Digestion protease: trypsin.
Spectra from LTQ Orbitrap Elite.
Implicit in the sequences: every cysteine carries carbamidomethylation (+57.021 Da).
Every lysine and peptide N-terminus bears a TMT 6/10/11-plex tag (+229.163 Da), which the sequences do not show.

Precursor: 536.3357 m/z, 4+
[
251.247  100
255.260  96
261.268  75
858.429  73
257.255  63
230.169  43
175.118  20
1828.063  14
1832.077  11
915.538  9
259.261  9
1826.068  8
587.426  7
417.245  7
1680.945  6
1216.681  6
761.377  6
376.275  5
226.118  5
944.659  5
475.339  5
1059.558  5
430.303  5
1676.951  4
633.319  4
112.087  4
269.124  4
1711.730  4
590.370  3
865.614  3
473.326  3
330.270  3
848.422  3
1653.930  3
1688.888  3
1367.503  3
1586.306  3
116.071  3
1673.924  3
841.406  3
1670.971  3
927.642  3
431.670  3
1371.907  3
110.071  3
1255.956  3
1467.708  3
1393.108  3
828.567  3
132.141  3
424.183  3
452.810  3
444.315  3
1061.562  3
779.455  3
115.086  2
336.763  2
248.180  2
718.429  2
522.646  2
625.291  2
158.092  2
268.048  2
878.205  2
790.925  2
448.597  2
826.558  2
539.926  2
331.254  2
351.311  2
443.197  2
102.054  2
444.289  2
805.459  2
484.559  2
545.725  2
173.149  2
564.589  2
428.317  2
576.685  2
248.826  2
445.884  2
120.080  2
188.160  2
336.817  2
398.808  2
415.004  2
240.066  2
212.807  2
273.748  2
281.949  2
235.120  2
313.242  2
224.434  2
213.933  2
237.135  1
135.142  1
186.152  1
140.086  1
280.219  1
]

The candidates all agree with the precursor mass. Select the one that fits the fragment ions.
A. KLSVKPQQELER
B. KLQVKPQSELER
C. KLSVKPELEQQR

Choose B, KLQVKPQSELER. A count of matched b and y ions gives 3 for A, 8 for B and 2 for C.

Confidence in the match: high, 99%
Marked peaks: 175.118 = y1 | 417.245 = y3 | 633.319 = y5 | 761.377 = y6 | 858.429 = y7 | 587.426 = b1 | 828.567 = b3 | 927.642 = b4 | 158.092 = y1-NH3 | 841.406 = y7-NH3 | 102.054 = E immonium | 112.087 = R-NH3 immonium | 230.169 = tag ion